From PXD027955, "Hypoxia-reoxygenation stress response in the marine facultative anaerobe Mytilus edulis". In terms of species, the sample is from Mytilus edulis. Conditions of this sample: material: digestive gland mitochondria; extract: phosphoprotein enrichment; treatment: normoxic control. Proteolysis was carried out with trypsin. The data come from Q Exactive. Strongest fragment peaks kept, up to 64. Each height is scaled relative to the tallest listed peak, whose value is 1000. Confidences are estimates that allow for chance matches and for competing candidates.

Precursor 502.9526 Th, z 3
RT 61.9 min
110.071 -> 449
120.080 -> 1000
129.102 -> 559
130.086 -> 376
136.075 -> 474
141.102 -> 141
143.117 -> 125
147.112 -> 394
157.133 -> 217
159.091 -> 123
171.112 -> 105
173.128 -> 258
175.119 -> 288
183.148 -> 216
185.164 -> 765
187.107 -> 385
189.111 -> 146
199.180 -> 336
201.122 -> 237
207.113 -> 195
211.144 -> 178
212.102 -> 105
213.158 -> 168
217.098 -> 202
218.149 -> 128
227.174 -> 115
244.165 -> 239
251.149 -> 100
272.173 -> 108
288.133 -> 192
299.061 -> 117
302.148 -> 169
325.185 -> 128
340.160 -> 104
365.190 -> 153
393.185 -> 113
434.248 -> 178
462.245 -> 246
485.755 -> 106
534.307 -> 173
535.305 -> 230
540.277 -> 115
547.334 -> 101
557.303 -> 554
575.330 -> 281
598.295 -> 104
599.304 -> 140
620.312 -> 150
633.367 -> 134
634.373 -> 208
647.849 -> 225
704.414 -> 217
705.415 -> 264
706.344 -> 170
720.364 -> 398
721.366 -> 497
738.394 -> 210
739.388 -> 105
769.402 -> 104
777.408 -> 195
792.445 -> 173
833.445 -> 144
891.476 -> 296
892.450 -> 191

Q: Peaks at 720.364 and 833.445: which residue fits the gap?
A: The two peaks differ by 113.081; this matches leucine or isoleucine (L/I), residue mass 113.084.

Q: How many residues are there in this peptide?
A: Number of residues: 13.

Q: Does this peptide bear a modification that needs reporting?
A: No.

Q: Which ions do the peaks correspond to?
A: H immonium = 110.071; y1-H2O = 129.102; y1-NH3 = 130.086; Y immonium = 136.075; y1 = 147.112; a2 = 185.164; y2-NH3 = 201.122; b2 = 213.158; y2 = 218.149; internal PLN = 325.185; internal PNQ = 340.160; internal LNH = 365.190; internal PLNH = 462.245; y8 2+ = 485.755; y5-NH3 = 540.277; y5 = 557.303; internal PLNHL = 575.330; y11 2+ = 647.849; y6 = 720.364; internal PLNHLY = 738.394; y7 = 833.445

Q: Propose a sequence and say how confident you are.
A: IVPLNHLYPNQAK (prob. 99%)

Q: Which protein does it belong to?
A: oxoglutarate dehydrogenase (succinyl-transferring) (MEDL_47223, A0A8S3TLU8), residues 453 to 465.

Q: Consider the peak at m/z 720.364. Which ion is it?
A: Ion: y6. m/z: 720.364. Corresponds to the last 6 residues (YPNQAK), charge 1+.

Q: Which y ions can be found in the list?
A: y1, y2, y5, y6, y7, y8 and y11.

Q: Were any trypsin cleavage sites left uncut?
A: There are none.